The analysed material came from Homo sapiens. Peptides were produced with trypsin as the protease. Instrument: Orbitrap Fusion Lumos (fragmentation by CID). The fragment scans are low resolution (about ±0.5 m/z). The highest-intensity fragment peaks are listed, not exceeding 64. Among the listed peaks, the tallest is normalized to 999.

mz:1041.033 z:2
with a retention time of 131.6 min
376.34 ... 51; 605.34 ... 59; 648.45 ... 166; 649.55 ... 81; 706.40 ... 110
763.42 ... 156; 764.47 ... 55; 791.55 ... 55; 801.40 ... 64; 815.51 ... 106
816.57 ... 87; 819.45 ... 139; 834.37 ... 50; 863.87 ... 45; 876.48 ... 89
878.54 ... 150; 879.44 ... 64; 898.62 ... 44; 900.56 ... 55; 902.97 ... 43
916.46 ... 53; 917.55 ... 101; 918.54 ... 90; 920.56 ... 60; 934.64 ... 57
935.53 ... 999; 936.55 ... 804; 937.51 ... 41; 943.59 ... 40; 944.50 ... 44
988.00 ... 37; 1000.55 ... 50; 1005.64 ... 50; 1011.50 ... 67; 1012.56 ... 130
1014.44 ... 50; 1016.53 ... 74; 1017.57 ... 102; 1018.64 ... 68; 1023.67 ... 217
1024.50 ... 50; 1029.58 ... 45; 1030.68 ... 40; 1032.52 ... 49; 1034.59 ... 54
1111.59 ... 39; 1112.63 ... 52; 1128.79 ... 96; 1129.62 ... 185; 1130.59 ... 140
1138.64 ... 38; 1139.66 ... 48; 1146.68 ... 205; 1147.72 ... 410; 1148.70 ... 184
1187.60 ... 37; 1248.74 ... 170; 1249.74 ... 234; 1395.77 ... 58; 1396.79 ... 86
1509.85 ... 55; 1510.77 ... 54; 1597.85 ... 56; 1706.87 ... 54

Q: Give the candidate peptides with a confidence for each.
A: {"ELLESNFTLVGDDGTNK(+229.16)": "almost certain"}

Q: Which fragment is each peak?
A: 376.34 = y1, 648.45 = y4, 649.55 = y4 isotope, 763.42 = y5, 764.47 = y5 isotope, 815.51 = b7-H2O, 878.54 = y6, 879.44 = y6 isotope, 916.46 = b8-H2O, 917.55 = y7-H2O or b8-NH3, 934.64 = b8, 935.53 = y7, 1016.53 = y8-H2O, 1017.57 = y8-NH3, 1018.64 = y8-NH3 isotope, 1029.58 = b9-H2O, 1034.59 = y8, 1128.79 = b10-H2O, 1129.62 = b10-NH3, 1130.59 = b10-NH3 isotope, 1146.68 = b10, 1147.72 = y9, 1148.70 = y9 isotope, 1248.74 = y10, 1395.77 = y11, 1509.85 = y12, 1510.77 = y12 isotope

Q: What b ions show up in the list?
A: b8 and b10.

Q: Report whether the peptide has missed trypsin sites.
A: Zero.

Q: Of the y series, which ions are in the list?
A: y1, y4, y5, y6, y7, y8, y9, y10, y11 and y12.